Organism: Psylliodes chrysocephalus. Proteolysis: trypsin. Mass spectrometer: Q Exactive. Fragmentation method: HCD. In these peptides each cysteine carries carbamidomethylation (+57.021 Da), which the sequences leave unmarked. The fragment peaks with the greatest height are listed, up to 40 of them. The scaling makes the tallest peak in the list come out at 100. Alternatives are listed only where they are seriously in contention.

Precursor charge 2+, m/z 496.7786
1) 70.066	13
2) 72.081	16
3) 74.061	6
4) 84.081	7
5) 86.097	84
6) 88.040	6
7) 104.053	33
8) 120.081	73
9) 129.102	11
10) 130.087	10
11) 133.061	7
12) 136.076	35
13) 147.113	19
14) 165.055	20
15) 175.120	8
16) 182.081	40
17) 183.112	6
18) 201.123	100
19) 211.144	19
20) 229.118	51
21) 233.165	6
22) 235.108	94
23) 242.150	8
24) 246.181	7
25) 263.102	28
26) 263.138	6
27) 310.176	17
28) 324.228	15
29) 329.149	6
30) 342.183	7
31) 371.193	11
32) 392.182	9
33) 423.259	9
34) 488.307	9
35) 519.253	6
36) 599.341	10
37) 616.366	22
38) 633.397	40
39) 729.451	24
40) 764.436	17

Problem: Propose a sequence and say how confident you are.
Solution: DLMPLIYK (99%)

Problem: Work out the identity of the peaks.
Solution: imm. P 70.066; imm. K-NH3 84.081; imm. L/I 86.097; a1+ 88.040; imm. M 104.053; y1-H2O+ 129.102; y1-NH3+ 130.087; imm. Y 136.076; y1+ 147.113; a2+ 201.123; int PL 211.144; b2+ 229.118; y2+ 310.176; int PLI 324.228; int LMP 342.183; y3+ 423.259; y5-NH3+ 616.366; y5+ 633.397; y6+ 764.436

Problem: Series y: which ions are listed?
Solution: y1, y2, y3, y5 and y6.